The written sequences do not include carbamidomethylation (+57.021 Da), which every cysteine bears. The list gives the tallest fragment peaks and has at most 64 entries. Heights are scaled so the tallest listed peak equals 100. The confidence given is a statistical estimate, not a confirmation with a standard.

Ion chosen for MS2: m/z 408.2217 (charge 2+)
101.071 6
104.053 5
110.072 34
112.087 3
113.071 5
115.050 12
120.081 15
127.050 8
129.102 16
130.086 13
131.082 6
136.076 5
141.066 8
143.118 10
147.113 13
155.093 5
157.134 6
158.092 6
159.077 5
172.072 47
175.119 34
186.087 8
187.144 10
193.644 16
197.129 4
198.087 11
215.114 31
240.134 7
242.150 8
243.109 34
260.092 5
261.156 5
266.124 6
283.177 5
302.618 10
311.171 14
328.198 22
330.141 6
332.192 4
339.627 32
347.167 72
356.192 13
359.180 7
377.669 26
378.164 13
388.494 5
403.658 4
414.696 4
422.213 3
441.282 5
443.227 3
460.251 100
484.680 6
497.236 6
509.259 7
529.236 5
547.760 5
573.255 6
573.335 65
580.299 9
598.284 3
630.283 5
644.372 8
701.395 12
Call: GGGALLGDR 0.80; (+43.01)-AGALQANK 0.10
Marked peaks (first sequence): y1 (175.119) | y3 (347.167) | y4 (460.251) | y5 (573.335) | y6 (644.372) | y7 (701.395) | b2 (115.050) | b3 (172.072) | b4 (243.109) | b5 (356.192) | y1-NH3 (158.092) | y3-NH3 (330.141) | y4-NH3 (443.227) | a4 (215.114) | a5 (328.198) | int GGA (186.087) | int GAL (242.150) | imm(R-NH3) (112.087)

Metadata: The material is from Homo sapiens. Conditions of this sample: material: saliva; clinical group: healthy; fraction: 3. Fragmentation mode: HCD.